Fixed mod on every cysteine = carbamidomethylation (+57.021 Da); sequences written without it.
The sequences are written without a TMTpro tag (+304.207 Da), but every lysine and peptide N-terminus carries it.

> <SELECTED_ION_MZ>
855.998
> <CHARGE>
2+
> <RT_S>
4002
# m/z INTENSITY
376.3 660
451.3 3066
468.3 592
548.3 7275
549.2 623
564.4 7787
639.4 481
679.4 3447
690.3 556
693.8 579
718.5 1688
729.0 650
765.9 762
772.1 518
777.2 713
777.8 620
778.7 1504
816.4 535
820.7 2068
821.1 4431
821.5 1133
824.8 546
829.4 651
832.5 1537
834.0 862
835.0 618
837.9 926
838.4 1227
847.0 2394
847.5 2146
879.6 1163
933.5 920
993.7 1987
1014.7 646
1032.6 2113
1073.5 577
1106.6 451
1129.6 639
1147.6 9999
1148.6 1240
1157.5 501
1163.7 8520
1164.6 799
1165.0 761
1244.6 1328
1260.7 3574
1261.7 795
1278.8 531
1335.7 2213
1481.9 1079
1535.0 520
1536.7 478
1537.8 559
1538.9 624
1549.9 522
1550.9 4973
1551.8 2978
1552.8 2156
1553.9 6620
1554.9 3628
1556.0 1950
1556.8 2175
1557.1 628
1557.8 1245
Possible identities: {"AGDGINTVDLK": "99%"}
Modifications: only the fixed ones
Chemical formula: C62[13C]14H129N15[15N]4O24
Intensity explained: 55%
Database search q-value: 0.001
Protein: Phosphate-binding protein (KY5_3809, A0A291QBG6)
Neutral mass: 1709.981 Da
Peak assignments: 376.3 (b1); 451.3 (y1); 548.3 (b3); 549.2 (b3 isotope); 564.4 (y2); 679.4 (y3); 690.3 (a5); 718.5 (b5); 778.7 (y4); 832.5 (b6); 847.0 (parent-H2O^2); 879.6 (y5); 933.5 (b7); 993.7 (y6); 1014.7 (b8-H2O); 1032.6 (b8); 1106.6 (y7); 1129.6 (b9-H2O); 1147.6 (b9); 1148.6 (b9 isotope); 1163.7 (y8); 1164.6 (y8 isotope); 1260.7 (b10); 1278.8 (y9); 1335.7 (y10)

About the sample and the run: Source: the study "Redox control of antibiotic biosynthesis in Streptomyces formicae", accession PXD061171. The biological material was derived from Streptomyces formicae. Proteolysis was carried out with trypsin. How were the spectra acquired? On Orbitrap Eclipse, using CID. Fragments were measured at unit resolution, so match them within 0.5 m/z.